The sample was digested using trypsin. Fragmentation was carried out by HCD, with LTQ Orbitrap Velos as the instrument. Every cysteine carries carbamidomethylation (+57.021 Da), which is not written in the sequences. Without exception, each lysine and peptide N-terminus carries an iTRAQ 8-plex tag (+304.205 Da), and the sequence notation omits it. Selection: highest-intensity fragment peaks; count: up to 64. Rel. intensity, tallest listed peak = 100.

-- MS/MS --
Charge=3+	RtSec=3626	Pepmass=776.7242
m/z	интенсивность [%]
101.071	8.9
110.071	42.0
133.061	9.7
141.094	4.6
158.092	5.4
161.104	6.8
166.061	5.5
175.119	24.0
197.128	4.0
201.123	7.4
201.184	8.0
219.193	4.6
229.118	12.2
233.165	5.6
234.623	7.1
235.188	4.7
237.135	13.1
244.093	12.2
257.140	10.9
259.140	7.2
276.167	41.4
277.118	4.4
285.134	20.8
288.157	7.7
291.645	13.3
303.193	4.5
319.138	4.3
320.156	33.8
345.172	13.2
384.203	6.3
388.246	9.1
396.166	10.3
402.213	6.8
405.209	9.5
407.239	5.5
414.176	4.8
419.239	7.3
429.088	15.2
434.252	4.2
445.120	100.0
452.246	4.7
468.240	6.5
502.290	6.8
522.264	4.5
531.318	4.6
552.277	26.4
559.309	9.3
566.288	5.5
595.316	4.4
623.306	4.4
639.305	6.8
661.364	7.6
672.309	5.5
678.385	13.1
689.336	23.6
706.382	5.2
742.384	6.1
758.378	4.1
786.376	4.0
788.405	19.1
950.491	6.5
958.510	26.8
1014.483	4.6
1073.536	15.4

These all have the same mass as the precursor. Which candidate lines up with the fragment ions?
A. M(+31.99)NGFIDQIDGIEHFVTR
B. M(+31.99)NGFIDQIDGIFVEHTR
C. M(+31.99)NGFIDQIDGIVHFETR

Best fit: C

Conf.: 0.90
Fragment assignments: immonium H = 110.07; y(2) = 276.17; y(8) = 958.51; y(4) = 552.28; y(1) = 175.12; y(5) = 689.34; y(6) = 788.41; y(9) = 1073.54; y(5) 2+ = 345.17; HFE-H2O internal = 396.17; y(3) = 405.21; immonium Q = 101.07; y(2)-NH3 = 259.14; b(3) = 639.31; b(1) = 468.24; VHF internal = 384.20; y(5)-NH3 = 672.31; GIVH internal = 407.24; y(1)-NH3 = 158.09; HFE internal = 414.18; b(6) = 1014.48; NGF internal = 319.14; a(4) = 758.38; b(4) = 786.38